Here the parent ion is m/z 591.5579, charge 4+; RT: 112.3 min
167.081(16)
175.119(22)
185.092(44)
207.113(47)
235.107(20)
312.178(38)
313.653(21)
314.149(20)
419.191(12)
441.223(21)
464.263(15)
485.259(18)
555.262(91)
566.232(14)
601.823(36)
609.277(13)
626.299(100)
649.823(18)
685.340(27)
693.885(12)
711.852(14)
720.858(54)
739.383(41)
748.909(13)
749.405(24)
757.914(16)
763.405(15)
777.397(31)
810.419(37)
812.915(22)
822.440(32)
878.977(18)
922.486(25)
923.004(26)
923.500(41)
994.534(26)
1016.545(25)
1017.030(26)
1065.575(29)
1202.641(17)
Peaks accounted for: 175.119 y(1) +R, 312.178 y(2) +H, 441.223 y(3) +E, 555.262 y(4) +N, 626.299 y(5) +A, 313.653 y(5) 2+, 739.383 y(6) +L, 810.419 y(7) +A, 923.500 y(8) +L, 994.534 y(9) +A, 1065.575 y(10) +A, 1202.641 y(11) +H, 601.823 y(11) 2+, 693.885 y(13) 2+ +AI, 757.914 y(14) 2+ +Q, 822.440 y(15) 2+ +E, 878.977 y(16) 2+ +L, 922.486 y(17) 2+ +S, 1016.545 y(19) 2+ +ST, 185.092 b(2) +PS, 419.191 b(4) +FS, 649.823 b(12) 2+, 685.340 b(13) 2+ +A, 720.858 b(14) 2+ +A, 777.397 b(15) 2+ +L, 812.915 b(16) 2+ +A, 609.277 y(5)-NH3, 748.909 y(14)-H2O 2+, 749.405 y(14)-NH3 2+, 167.081 b(2)-H2O, 314.149 b(3)-H2O, 711.852 b(14)-H2O 2+, 207.113 internal-SF-CO, 235.107 internal-SF
Sequence: PSFSTSLEQAIHAALALANEHR (99%)
Chemical formula: C103H163N31O33 | Theoretical neutral mass: 2362.2030 Da | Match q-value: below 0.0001 | Protein match: ATP-dependent Clp protease, ATP-binding subunit clpA (Pden_3812, A1B8N4) | Position in protein: 2-23 | Organism: Paracoccus denitrificans | Stretches of unproven order: P1-S2, A10-I11

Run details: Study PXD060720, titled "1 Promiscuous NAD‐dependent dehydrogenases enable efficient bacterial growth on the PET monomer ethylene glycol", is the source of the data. The origin of the sample is Paracoccus denitrificans SD1. Recorded for this sample: material: cells. For digestion, trypsin was used. Measured on Orbitrap Exploris 480 (HCD).